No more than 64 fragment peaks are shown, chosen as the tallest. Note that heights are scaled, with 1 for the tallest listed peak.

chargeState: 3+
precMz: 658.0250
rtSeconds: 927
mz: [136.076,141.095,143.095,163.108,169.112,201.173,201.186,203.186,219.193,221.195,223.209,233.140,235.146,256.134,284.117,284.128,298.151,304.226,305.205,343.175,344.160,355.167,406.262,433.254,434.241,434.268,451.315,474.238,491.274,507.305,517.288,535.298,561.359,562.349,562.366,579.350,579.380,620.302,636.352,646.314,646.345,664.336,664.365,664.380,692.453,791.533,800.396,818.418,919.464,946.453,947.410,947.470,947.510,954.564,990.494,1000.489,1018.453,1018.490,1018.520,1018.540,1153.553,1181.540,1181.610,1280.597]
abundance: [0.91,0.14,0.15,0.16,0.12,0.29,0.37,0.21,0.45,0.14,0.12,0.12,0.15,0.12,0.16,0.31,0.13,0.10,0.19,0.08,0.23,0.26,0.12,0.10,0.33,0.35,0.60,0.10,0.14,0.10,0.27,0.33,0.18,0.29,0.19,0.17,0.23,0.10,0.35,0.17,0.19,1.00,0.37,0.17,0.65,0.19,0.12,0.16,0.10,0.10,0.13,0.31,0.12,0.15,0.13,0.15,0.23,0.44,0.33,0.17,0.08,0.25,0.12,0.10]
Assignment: (itraq8)-ETEPGEAYVIQK(itraq8)
ID confidence: 0.99
PTMs: an iTRAQ 8-plex tag on the N-terminus and an iTRAQ 8-plex tag on K12 | Elemental formula: C74[13C]14H142N20[15N]2O28 | Theoretical neutral mass: 1971.0774 Da | Precursor error: -12.3 ppm | Explained intensity: 49% | Cleavages seen: 9 of 11 | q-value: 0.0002 | Protein match: Microtubule-associated protein 1B (Map1b, P15205) | Residues: 862-873 | Measured neutral mass: 1971.053 Da
Peak annotations: 136.076: immonium Y, 406.262: a1, 451.315: y1, 507.305: a2, 517.288: b2-H2O, 535.298: b2, 561.359: y2-H2O, 562.349: y2-NH3, 579.380: y2, 636.352: a3, 646.345: b3-H2O, 664.336: b3, 692.453: y3, 791.533: y4, 800.396: b5-H2O, 818.418: b5, 919.464: a6, 947.470: b6, 990.494: a7, 1000.489: b7-H2O, 1018.490: b7, 1153.553: a8, 1181.540: b8, 1280.597: b9

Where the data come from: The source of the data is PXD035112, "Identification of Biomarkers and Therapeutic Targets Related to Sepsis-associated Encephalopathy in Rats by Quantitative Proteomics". Species of origin: Rattus norvegicus. Conditions of this sample: strain: Sprague-Dawley; material: whole brain tissue; time: 24 h after surgery; mixed groups: cecal ligation and puncture sepsis and sham surgery. Digestion of the proteins employed trypsin. Acquired on TripleTOF 5600.